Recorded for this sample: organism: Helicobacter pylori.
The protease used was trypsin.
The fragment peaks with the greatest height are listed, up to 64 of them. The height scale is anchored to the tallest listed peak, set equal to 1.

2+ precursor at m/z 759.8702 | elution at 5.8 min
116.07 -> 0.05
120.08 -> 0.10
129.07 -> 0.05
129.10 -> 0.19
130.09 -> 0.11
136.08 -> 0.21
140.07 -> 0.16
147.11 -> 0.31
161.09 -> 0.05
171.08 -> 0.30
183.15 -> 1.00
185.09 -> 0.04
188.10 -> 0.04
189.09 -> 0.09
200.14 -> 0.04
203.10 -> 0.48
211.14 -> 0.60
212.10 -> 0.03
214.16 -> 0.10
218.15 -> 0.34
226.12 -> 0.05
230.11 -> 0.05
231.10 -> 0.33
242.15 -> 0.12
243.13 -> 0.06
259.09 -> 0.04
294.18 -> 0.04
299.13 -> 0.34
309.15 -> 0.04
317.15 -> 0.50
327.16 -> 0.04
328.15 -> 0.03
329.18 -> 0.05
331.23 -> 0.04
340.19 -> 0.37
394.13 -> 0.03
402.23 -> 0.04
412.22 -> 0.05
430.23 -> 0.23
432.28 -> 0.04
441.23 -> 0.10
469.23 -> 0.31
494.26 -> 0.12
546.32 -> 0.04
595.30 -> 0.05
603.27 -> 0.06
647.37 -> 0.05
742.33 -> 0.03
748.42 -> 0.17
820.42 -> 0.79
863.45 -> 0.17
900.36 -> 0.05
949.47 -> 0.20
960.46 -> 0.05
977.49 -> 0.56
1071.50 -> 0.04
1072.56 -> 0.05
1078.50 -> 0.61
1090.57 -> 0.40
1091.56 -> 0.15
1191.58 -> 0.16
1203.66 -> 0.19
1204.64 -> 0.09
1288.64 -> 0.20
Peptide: TEPLEEPQTFEAK
Match probability: 0.99
Mods: none
Molecular formula: C67H103N15O25
Theoretical neutral mass: 1517.7250 Da
Precursor mass error: +0.6 ppm
Cleavages seen: 9 of 12
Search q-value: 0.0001
Order not shown by the fragments: T1-E2, P7-Q8, F10-E11
Assignments: 120.08 is immonium F, 129.10 is y1-H2O, 130.09 is y1-NH3, 147.11 is y1, 200.14 is y2-H2O, 203.10 is a2, 218.15 is y2, 231.10 is b2, 309.15 is internal PQT-H2O, 327.16 is internal PQT, 328.15 is b3, 329.18 is y3-H2O, 340.19 is internal EPL, 441.23 is b4, 469.23 is internal EPLE, 494.26 is y4, 595.30 is y5, 603.27 is internal PQTFE, 820.42 is y7, 949.47 is y8, 1078.50 is y9, 1191.58 is y10, 1288.64 is y11